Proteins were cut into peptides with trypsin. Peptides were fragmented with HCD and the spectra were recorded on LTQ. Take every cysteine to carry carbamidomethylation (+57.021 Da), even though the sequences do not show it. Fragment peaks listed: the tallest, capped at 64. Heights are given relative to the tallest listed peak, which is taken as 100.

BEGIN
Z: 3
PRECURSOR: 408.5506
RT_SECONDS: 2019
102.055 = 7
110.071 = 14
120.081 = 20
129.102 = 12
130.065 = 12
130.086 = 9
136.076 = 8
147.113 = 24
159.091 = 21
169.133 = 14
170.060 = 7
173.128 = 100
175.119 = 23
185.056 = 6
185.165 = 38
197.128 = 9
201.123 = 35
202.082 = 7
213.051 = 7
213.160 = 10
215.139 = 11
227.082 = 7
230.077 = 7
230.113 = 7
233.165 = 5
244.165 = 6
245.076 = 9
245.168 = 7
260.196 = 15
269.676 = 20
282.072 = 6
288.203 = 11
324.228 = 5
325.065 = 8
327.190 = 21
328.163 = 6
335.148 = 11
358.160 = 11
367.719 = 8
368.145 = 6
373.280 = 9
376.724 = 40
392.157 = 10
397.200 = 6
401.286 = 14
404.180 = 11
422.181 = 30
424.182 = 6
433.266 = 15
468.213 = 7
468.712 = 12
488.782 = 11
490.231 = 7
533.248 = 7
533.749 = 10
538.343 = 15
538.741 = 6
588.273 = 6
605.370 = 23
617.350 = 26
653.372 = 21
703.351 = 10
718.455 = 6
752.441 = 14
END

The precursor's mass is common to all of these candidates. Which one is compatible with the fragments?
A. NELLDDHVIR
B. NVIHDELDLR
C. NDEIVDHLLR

C, which is NDEIVDHLLR.

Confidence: 0.99
Peaks accounted for: 102.06 imm(E); 110.07 imm(H); 175.12 y1; 202.08 a2; 213.05 b2-NH3; 230.08 b2; 269.68 y4++; 288.20 y2; 327.19 y5++; 358.16 internal DEI; 367.72 y6-H2O++; 376.72 y6++; 401.29 y3; 433.27 y7++; 488.78 y8-H2O++; 538.34 y4; 653.37 y5; 752.44 y6